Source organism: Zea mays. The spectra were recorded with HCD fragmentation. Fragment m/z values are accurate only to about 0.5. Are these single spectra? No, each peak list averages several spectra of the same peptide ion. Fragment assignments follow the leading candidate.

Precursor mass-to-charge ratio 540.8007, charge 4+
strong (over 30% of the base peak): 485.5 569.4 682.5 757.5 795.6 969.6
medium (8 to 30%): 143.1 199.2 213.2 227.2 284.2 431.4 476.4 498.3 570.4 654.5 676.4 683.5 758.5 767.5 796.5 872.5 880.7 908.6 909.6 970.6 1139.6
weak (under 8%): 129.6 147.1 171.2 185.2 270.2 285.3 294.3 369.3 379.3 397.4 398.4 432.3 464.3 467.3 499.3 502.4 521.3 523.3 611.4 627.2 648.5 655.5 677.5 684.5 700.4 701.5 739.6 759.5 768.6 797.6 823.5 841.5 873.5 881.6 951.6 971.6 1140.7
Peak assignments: {"y1": 147.1, "y2": 294.3, "y3": 431.4, "y4": 502.4, "y6": 700.4, "y7": 757.5, "y7(2+)": 379.3, "y8": 872.5, "y9": 969.6, "y9(2+)": 485.5, "y11": 1139.6, "b4": 498.3, "b5": 569.4, "b6": 682.5, "b7": 795.6, "b7(2+)": 398.4, "b8": 908.6, "y7-H2O": 739.6, "y9-H2O": 951.6, "a6": 654.5, "a7": 767.5, "a8 or y17-H2O(2+)": 880.7, "y3+i": 432.3, "b4+i": 499.3, "y7+i": 758.5, "y8+i": 873.5, "b8+i": 909.6, "y9+i": 970.6, "y11+i": 1140.7}
Putative peptide: REPDALLIIGLPDGPTAHFK - 0.99
Molecular formula: C99H158N26O28; Calculated monoisotopic mass: 2159.1739 Da; Order taken from the database: R1-D4, G10-L11, P15-T16